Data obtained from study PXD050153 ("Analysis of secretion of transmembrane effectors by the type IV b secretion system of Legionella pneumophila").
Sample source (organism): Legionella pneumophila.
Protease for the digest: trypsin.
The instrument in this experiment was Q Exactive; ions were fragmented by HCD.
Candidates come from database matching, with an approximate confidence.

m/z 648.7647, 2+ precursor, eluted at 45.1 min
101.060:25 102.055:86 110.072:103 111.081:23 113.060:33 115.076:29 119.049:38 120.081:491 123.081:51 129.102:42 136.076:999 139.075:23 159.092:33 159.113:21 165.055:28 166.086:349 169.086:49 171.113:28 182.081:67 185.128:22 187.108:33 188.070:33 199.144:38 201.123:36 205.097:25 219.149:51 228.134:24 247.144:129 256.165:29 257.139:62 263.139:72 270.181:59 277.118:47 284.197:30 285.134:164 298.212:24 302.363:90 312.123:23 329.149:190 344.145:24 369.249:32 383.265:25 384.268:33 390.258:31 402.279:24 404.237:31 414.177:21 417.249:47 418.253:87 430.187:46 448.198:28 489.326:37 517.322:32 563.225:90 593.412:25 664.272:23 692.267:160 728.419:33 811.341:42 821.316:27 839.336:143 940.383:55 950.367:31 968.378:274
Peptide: HFYDEFEYF
Probability correct: 99%
PTMs: none
Chemical formula: C65H73N11O18
Calculated monoisotopic mass: 1295.5135 Da
Precursor error: +1.0 ppm
Intensity explained: 66%
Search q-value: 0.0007
Peptide ends: one end was not made by the enzyme
Stretches of unproven order: H1-F2
Ion assignments:
101.060 25 ?
102.055 86 imm(E)
110.072 103 imm(H)
111.081 23 ?
113.060 33 ?
115.076 29 ?
119.049 38 ?
120.081 491 imm(F)
123.081 51 ?
129.102 42 ?
136.076 999 imm(Y)
139.075 23 ?
159.092 33 ?
159.113 21 ?
165.055 28 ?
166.086 349 y1
169.086 49 ?
171.113 28 ?
182.081 67 ?
185.128 22 ?
187.108 33 ?
188.070 33 ?
199.144 38 ?
201.123 36 ?
205.097 25 ?
219.149 51 ?
228.134 24 ?
247.144 129 ?
256.165 29 ?
257.139 62 a2
263.139 72 ?
270.181 59 ?
277.118 47 int EF
284.197 30 ?
285.134 164 b2
298.212 24 ?
302.363 90 ?
312.123 23 ?
329.149 190 y2
344.145 24 ?
369.249 32 ?
383.265 25 ?
384.268 33 ?
390.258 31 ?
402.279 24 ?
404.237 31 ?
414.177 21 ?
417.249 47 ?
418.253 87 ?
430.187 46 b3-H2O
448.198 28 b3
489.326 37 ?
517.322 32 ?
563.225 90 b4
593.412 25 ?
664.272 23 a5
692.267 160 b5
728.419 33 ?
811.341 42 a6
821.316 27 ?
839.336 143 b6
940.383 55 a7
950.367 31 b7-H2O
968.378 274 b7